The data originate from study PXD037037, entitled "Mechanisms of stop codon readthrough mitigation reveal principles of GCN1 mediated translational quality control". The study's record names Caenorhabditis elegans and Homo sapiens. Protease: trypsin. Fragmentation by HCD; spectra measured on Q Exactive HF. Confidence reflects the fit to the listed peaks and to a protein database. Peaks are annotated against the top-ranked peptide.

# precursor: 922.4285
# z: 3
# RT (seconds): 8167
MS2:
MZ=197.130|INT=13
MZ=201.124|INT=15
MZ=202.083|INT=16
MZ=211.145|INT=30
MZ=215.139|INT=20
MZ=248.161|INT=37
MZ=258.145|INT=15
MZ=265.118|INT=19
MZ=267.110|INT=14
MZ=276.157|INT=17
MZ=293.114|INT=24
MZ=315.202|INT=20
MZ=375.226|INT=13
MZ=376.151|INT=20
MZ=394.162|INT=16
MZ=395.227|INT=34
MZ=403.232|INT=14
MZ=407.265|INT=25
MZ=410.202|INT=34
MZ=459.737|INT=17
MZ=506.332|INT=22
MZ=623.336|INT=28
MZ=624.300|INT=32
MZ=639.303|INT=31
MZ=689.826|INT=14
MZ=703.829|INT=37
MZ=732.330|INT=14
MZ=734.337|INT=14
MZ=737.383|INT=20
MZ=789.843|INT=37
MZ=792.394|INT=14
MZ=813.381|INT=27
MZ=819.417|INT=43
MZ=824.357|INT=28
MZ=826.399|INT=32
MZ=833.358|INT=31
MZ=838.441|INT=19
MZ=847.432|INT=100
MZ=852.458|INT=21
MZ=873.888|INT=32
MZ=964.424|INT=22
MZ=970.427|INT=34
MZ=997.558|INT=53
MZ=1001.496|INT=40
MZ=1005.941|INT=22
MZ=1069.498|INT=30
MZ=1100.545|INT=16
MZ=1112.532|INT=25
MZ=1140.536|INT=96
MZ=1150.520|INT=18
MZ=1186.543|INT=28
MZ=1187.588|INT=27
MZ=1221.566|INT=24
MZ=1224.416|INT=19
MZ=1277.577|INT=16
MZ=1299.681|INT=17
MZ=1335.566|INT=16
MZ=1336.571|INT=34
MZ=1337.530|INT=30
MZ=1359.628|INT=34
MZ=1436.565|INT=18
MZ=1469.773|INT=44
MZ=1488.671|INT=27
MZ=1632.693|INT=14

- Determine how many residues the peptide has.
  24 residues.

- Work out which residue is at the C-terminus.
  It is lysine (K).

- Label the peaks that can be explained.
  y2 +TK: 248.16
y3 +F: 395.23
y5 +ND: 624.30
y6 +L: 737.38
y7 +T: 838.44
y8 +Y: 1001.50
y9 +V: 1100.55
y10 +S: 1187.59
y12 +GD: 1359.63
y13 +E: 1488.67
y14^2+ +H: 813.38
y22^3+: 826.40
b8: 970.43
b9 +V: 1069.50
b10 +A: 1140.54
b11 +H: 1277.58
b11^2+: 639.30
b12^2+ +E: 703.83
b13^2+ +G: 732.33
b14^2+ +D: 789.84
b15^2+ +S: 833.36
b17^2+ +VY: 964.42
b7-17: 824.36
b16-18^2+: 873.89
b18-18^2+: 1005.94
a10: 1112.53
int. TL-18: 197.13
int. PI: 211.15
int. TL: 215.14
int. YT: 265.12
int. HE: 267.11

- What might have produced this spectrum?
  1) [+42.0106]-MDPIREGEVAHEGDSVYTLNDFTK (prob. 99%)